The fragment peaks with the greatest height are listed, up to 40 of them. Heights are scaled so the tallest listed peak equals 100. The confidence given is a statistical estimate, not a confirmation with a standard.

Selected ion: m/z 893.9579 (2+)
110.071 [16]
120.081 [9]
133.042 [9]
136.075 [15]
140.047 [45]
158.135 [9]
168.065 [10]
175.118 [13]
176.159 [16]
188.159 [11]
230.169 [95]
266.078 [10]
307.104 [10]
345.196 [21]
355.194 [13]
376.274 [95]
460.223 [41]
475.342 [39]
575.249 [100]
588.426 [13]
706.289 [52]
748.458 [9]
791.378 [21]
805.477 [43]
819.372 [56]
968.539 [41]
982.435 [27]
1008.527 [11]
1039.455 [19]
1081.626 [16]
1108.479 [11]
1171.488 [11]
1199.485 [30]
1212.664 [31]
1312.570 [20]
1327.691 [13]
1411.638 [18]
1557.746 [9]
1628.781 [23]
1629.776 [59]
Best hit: (tmt)-DDDMLYGC(cam)IVK(tmt)
Probability correct: 99%
Chemical formula: C72[13C]8H129N15[15N]2O24S2 | Calculated monoisotopic mass: 1785.9047 Da | Mass error: -1.9 ppm | Bonds covered: 10 of 10 | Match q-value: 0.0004 | From protein: UspA domain-containing protein (NEMVEDRAFT_v1g242155, A7S1B4) | Measured neutral mass: 1785.901 Da | Stretches of unproven order: none
Ions assigned:
- 133.042: Imm-C(cam)
- 136.075: Imm-Y
- 230.169: tag ion
- 345.196: b(1)
- 376.274: y(1)
- 460.223: b(2)
- 475.342: y(2)
- 575.249: b(3)
- 588.426: y(3)
- 706.289: b(4)
- 748.458: y(4)
- 791.378: a(5)
- 805.477: y(5)
- 819.372: b(5)
- 968.539: y(6)
- 982.435: b(6)
- 1039.455: b(7)
- 1081.626: y(7)
- 1171.488: a(8)
- 1199.485: b(8)
- 1212.664: y(8)
- 1312.570: b(9)
- 1327.691: y(9)
- 1411.638: b(10)

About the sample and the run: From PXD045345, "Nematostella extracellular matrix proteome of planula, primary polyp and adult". Derived from Nematostella vectensis. Recorded for this sample: material: decellularized mesoglea (extracellular matrix). Proteins were subjected to digestion with trypsin. The mass spectrometer used for acquisition was Q Exactive.